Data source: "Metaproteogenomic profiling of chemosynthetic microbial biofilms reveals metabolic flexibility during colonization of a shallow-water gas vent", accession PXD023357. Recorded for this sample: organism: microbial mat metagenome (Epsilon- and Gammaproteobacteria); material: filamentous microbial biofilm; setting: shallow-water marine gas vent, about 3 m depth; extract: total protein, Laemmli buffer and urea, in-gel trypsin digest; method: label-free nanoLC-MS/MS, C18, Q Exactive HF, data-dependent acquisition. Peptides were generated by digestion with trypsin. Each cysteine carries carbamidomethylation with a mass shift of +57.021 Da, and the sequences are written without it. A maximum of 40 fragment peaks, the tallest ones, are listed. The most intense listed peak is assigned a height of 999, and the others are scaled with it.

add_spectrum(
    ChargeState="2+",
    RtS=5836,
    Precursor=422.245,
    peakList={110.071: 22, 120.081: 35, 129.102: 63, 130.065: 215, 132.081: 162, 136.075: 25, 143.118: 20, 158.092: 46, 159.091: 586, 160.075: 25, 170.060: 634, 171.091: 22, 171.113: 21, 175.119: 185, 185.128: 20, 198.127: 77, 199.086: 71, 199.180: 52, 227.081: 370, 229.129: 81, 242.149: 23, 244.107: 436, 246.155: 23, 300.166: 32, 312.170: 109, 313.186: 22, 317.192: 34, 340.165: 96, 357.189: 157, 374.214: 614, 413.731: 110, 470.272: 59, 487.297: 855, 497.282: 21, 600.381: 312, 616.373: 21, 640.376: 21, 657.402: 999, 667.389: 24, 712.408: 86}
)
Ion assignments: 143.118: int. GI-CO; 158.092: y1-NH3; 159.091: imm(W); 171.113: int. GI; 175.119: y1; 229.129: y2-NH3; 242.149: int. LGA; 244.107: b2; 246.155: y2; 300.166: y3-NH3; 313.186: int. LGAA; 317.192: y3; 357.189: b3; 374.214: y4; 413.731: parent-NH3^2+; 470.272: b4; 487.297: y5; 600.381: y6; 640.376: y7-NH3; 657.402: y7
Ranking:
1) WGILGAAR - 0.99
Monoisotopic mass: 842.4763 Da
Matched intensity: 68%
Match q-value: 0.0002
Measured neutral mass: 842.475 Da